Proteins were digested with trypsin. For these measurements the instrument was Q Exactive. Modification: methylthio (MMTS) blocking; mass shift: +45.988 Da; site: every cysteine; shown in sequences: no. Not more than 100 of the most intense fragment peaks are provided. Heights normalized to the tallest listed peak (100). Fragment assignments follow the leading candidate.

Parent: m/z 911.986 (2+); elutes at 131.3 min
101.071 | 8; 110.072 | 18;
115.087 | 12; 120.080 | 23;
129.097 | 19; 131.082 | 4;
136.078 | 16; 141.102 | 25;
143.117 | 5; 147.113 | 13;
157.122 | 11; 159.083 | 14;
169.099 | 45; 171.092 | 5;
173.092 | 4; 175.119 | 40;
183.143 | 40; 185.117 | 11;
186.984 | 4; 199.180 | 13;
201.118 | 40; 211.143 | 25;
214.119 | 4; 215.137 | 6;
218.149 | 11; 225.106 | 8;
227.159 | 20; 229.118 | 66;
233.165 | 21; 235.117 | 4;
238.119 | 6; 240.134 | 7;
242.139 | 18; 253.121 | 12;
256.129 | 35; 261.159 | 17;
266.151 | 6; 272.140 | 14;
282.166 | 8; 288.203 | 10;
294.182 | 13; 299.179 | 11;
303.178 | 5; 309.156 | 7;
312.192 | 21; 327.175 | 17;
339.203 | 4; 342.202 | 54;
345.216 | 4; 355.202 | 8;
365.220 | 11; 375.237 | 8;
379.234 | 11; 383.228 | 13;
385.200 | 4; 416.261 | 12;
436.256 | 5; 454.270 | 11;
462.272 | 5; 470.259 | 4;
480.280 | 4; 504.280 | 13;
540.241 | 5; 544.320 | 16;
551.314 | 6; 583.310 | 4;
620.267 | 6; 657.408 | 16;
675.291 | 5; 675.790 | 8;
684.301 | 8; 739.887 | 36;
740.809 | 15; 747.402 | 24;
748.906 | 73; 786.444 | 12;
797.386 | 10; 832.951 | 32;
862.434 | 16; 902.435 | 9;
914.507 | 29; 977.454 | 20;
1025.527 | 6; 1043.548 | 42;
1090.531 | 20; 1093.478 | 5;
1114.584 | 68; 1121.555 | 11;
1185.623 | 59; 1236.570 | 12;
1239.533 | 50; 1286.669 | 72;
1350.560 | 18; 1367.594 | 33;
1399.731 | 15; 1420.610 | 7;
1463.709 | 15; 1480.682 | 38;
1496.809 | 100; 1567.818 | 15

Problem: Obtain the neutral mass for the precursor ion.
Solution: It is 1821.957 Da, since (m/z − 1.00728) × 2 gives that value.

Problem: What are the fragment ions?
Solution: 175.119: y1+; 288.203: y2+; 416.261: y3+; 544.320: y4+; 657.408: y5+; 786.444: y6+; 914.507: y7+; 1043.548: y8+; 1114.584: y9+; 1185.623: y10+; 1286.669: y11+; 1496.809: y13+; 748.906: y13++; 832.951: y15++; 256.129: b3+; 238.119: b3-H2O+; 309.156: b4-H2O+; 131.082: a2+; 240.134: int(APA); 266.151: int(PAP); 294.182: int(PLT-H2O); 312.192: int(PLT); 379.234: int(PAPL); 383.228: int(APLT); 480.280: int(PAPLT); 583.310: int(PLTAAE); 101.071: imm(Q)

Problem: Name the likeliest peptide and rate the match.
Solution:
1) SAPAPLTAAEQELQQIR (firm)

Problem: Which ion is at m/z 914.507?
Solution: Assignment for m/z 914.507: y7+, i.e. the last 7 residues (QELQQIR), charge 1+.

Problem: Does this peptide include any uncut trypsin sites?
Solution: Zero missed sites.